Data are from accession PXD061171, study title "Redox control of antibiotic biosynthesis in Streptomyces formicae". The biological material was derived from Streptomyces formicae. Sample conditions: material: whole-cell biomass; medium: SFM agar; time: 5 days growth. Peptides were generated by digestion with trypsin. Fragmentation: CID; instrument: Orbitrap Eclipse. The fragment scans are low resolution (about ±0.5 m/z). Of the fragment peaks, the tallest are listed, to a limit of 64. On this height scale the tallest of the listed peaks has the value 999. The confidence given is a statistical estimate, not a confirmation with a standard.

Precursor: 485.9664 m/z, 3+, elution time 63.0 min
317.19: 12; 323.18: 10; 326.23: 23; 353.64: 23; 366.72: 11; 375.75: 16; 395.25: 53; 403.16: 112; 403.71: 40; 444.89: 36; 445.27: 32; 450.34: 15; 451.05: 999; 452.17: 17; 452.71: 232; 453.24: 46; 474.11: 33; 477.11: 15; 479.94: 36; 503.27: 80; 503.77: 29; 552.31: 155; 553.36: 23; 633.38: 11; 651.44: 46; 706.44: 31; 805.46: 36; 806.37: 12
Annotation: y(1) 451.05, b(5)^2 452.71, y(2) 552.31, b(4)^2 403.16, b(6)^2 503.27, y(3) 651.44, b(4) 805.46, b(3) 706.44, y(3)^2 326.23, y(2) iso1 553.36, y(1) iso1 452.17, b(4) iso1 806.37
Top candidate: [TMTpro]-C[Carbamidomethyl]LQVVTK[TMTpro]
Chance of being right: 99%
Elemental formula: C52[13C]14H116N12[15N]4O17S | Precursor mass error: -0.2 ppm | Intensity explained: 81% | Organism: Streptomyces formicae | Precursor neutral mass: 1454.877 Da